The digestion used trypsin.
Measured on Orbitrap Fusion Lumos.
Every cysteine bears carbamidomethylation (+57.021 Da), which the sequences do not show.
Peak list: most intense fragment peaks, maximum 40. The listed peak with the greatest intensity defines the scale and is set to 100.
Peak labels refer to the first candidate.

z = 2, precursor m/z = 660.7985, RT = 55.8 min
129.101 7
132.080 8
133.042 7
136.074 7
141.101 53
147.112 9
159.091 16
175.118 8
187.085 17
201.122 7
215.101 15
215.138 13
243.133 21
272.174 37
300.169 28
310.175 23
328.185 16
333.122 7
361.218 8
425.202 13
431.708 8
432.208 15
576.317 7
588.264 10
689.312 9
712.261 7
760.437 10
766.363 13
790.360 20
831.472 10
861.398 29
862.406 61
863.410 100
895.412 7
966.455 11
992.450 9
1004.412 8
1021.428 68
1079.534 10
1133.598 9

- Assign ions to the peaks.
  * 147.112 = y1
* 310.175 = y2
* 425.202 = y3
* 588.264 = y4
* 689.312 = y5
* 790.360 = y6
* 861.398 = y7
* 1021.428 = y8
* 300.169 = b2
* 129.101 = y1-H2O
* 272.174 = a2
* 432.208 = a3
* 333.122 = int. CAT
* 133.042 = C(cam) immonium
* 136.074 = Y immonium
* 159.091 = W immonium

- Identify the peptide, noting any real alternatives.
  1. LWCATTYDYK	firm
Probable co-eluting peptide: STSGGTAALGCLVK, charge 2, m/z 661.34; its peaks: y5 576.317, y7 760.437, y8 831.472, y12 1133.598